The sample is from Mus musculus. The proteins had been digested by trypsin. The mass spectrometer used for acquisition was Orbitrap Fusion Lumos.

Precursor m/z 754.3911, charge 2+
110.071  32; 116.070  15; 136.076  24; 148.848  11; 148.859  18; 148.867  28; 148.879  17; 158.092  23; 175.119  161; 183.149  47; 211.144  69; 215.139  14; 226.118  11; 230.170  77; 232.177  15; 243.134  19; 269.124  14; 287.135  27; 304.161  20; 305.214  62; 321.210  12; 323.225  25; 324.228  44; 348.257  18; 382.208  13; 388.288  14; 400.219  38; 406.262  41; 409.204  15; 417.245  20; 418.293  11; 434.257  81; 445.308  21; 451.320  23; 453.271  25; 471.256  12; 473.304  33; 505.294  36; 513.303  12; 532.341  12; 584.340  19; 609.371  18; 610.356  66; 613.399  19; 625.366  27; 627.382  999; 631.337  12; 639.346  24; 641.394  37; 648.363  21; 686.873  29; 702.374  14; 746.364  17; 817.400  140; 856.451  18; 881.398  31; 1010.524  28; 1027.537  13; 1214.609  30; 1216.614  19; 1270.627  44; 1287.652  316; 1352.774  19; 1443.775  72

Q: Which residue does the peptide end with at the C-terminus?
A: It is arginine (R).

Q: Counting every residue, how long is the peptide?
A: It contains 10 residues.

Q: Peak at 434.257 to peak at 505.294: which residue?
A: It works out to 71.037, which fits alanine (A) (residue mass 71.037).

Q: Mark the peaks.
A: y1 at 175.119, y2 at 304.161, y3 at 417.245, y5 at 627.382, y7 at 856.451, b1 at 434.257, b2 at 505.294, b5 at 881.398, y1-NH3 at 158.092, y2-NH3 at 287.135, y3-NH3 at 400.219, y4-NH3 at 513.303, y5-H2O at 609.371, y5-NH3 at 610.356, y9-CH4SO at 1010.524, b4-CH4SO at 702.374, b5-CH4SO at 817.400, b7-CH4SO at 1027.537, a1 at 406.262, int PL-CO at 183.149, int PL at 211.144, int LE-CO at 215.139, int LE at 243.134, int PLL at 324.228, int PLLE at 453.271, whole tag at 305.214

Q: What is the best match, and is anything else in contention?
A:
#1 [TMTpro]-EAM[Oxidation]NDPLLER - 0.99

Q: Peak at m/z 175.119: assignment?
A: m/z 175.119 corresponds to y1, i.e. the last residue (R), charge 1+.

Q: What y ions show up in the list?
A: y1, y2, y3, y5 and y7.